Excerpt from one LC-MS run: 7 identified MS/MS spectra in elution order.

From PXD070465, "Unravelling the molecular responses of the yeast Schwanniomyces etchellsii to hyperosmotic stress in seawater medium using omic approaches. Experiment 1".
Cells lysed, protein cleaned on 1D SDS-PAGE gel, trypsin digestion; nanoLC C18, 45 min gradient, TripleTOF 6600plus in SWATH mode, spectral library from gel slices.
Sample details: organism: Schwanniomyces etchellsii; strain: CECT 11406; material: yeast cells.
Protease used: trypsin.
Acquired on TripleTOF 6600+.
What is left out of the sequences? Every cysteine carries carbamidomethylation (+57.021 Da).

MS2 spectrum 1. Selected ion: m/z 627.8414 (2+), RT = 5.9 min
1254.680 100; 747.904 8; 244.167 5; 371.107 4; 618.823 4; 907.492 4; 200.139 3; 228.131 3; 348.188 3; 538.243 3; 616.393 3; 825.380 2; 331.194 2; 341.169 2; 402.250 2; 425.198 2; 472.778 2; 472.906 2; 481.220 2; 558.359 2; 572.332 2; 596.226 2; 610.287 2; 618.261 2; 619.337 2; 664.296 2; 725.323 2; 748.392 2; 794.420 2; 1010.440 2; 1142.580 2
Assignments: y4 at 348.188 | b6 at 610.287 | b7++ at 341.169 | b9 at 907.492 | b7-NH3 at 664.296 | prec at 1254.680
Plausible peptides:
1. RMGHAGAIISGGK - strong, 85%

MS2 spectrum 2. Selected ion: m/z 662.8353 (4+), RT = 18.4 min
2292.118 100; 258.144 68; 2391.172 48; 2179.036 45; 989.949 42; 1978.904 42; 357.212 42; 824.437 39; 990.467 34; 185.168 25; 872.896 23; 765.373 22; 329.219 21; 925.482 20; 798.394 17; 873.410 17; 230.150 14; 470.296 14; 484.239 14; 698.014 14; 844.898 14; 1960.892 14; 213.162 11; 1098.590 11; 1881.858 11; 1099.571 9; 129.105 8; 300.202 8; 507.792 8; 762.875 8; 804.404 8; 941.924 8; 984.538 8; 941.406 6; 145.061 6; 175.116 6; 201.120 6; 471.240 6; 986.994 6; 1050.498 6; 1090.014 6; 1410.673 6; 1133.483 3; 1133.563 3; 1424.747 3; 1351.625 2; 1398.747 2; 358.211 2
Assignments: y1 at 175.116 | y8++ at 471.240 | y14++ at 762.875 | y16++ at 872.896 | y17 at 1881.858 | y18 at 1978.904 | y18++ at 989.949 | y19+++ at 698.014 | y20 at 2179.036 | y20++ at 1090.014 | y21 at 2292.118 | y22 at 2391.172 | b2 at 145.061 | b3 at 258.144 | b4 at 357.212 | b5 at 470.296 | y18-H2O at 1960.892 | a3 at 230.150 | a4 at 329.219
Plausible peptides:
1. SGLVLSLPHGYDGQGPEHSSGRIER - strong, 85%

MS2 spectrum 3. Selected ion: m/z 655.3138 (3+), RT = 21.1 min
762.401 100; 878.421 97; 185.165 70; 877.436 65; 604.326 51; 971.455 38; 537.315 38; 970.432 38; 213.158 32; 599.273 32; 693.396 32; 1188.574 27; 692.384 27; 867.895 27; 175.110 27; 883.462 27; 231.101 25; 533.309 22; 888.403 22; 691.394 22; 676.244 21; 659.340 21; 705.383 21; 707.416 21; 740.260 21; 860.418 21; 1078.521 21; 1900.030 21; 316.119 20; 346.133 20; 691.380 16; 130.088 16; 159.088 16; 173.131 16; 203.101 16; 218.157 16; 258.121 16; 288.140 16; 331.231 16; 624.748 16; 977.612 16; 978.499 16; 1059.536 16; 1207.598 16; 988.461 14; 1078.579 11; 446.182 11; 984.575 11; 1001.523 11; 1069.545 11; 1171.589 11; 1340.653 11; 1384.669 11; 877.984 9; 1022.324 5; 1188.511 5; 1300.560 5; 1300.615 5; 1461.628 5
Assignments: y3 at 331.231 | y6 at 604.326 | y7 at 705.383 | y8 at 762.401 | y9 at 877.436 | b2 at 213.158 | b9 at 988.461 | y1-NH3 at 130.088 | y11-H2O at 1059.536 | y12-H2O at 1188.574 | y17-NH3++ at 867.895 | b9-H2O at 970.432 | a2 at 185.165
Plausible peptides:
1. IVTEDAEETVDGTASDLAK - strong, 90%

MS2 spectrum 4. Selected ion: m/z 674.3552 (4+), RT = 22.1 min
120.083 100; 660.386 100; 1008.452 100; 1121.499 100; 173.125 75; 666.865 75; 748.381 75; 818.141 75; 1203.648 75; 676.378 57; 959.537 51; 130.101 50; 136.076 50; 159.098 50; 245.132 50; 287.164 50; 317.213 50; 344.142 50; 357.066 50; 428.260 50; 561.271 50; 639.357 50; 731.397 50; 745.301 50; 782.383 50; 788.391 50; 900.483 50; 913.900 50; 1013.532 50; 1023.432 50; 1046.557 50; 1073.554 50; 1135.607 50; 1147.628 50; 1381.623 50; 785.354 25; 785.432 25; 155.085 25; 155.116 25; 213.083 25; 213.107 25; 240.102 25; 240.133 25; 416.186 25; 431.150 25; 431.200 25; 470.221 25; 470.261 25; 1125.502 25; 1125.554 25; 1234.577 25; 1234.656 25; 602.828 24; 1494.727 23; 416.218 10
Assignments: y3 at 317.213 | y6 at 660.386 | y9 at 959.537 | y10 at 1046.557 | y11 at 1147.628 | y12 at 1234.656 | b6 at 676.378 | b11 at 1203.648 | b9-H2O++ at 470.261 | Imm-F at 120.083
Plausible peptides:
1. KPIHAEPPSFVEQSTSAEVLETGIK - strong, 90%

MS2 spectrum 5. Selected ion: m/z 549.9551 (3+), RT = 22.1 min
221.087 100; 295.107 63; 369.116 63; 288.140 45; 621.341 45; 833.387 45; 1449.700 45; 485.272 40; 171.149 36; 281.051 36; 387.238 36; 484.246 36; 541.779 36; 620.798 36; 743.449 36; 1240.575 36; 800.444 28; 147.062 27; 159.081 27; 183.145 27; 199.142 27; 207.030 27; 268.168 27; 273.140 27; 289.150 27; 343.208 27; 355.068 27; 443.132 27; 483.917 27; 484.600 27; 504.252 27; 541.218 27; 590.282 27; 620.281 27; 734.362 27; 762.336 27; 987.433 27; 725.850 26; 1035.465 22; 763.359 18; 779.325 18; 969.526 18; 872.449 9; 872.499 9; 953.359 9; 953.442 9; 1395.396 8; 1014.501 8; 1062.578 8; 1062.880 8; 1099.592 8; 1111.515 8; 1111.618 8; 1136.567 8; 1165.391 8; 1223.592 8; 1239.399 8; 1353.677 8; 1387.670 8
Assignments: y6 at 762.336 | y7 at 833.387 | y9 at 1035.465 | y11++ at 620.281 | y13 at 1449.700 | b2 at 199.142 | a2 at 171.149
Plausible peptides:
1. VVPLGFTTASEFHSR - strong, 90%

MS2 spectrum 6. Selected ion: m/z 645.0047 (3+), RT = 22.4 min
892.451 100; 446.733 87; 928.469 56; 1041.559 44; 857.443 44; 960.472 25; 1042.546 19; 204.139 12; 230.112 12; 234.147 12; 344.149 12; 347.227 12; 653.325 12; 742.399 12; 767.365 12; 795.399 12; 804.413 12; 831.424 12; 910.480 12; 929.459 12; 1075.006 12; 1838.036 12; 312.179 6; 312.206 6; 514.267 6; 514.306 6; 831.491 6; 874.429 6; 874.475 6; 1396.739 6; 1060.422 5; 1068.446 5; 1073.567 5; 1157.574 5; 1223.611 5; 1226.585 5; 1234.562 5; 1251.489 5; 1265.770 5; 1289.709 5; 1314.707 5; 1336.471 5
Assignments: y2 at 234.147 | y3 at 347.227 | y7 at 795.399 | y8 at 892.451 | y8++ at 446.733 | b7 at 742.399 | b8 at 857.443 | b9 at 928.469 | b10 at 1041.559 | y8-H2O at 874.429 | b9-H2O at 910.480
Plausible peptides:
1. EKANSIVDALPGNNYLSK - strong, 90%

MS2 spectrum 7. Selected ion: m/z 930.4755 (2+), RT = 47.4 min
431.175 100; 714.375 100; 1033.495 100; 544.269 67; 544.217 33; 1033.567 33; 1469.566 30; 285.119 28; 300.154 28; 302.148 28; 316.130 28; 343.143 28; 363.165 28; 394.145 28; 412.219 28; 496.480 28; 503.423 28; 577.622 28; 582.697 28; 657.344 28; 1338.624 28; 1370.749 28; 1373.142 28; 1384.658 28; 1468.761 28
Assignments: y9 at 1033.495 | b4 at 431.175 | b5 at 544.269 | b6 at 657.344 | b7 at 714.375
Plausible peptides:
1. [Acetyl]-SATELIGLLEDPDAFAR - strong, 90%